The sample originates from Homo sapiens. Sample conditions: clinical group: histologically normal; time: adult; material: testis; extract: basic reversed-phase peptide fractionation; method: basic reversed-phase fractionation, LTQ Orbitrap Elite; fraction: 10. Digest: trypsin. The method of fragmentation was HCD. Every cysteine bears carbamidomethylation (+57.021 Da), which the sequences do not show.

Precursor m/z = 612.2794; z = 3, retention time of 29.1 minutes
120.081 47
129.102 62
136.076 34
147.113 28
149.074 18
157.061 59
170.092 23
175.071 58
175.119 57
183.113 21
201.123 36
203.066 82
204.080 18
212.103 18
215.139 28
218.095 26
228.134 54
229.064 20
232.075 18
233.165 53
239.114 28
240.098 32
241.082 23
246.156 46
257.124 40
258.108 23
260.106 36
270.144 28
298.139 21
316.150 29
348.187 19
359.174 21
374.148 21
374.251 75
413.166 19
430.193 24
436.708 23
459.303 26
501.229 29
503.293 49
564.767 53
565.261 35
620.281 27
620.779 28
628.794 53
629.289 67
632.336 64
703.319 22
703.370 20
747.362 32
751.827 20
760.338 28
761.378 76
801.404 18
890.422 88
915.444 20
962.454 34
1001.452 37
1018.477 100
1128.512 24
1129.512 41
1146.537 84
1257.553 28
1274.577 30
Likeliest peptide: SDLNMQQQEEEEKAR [confident]
PTMs: none
Monoisotopic mass: 1833.8163 Da
Bonds covered: 12 of 14
Protein match: Bridge-like lipid transfer protein family member 2 (BLTP2, Q14667)
Observed mass: 1833.816 Da
Residues the ladder does not order: S1-D2, M5-Q6
Fragment ions: 175.07 -> a2, 175.12 -> y1, 203.07 -> b2, 228.13 -> internal LN, 240.10 -> internal QE-H2O, 246.16 -> y2, 257.12 -> internal QQ, 258.11 -> internal QE, 260.11 -> internal MQ, 298.14 -> b3-H2O, 316.15 -> b3, 359.17 -> internal LNM, 374.15 -> internal NMQ, 374.25 -> y3, 413.17 -> b4-NH3, 430.19 -> b4, 436.71 -> y7-H2O²⁺, 501.23 -> y8-NH3²⁺, 503.29 -> y4, 564.77 -> y9-H2O²⁺, 565.26 -> y9-NH3²⁺, 628.79 -> y10-H2O²⁺, 629.29 -> y10-NH3²⁺, 632.34 -> y5, 703.32 -> y11²⁺, 751.83 -> y12-NH3²⁺, 760.34 -> y12²⁺, 761.38 -> y6, 890.42 -> y7, 1001.45 -> y8-NH3, 1018.48 -> y8, 1129.51 -> y9-NH3, 1146.54 -> y9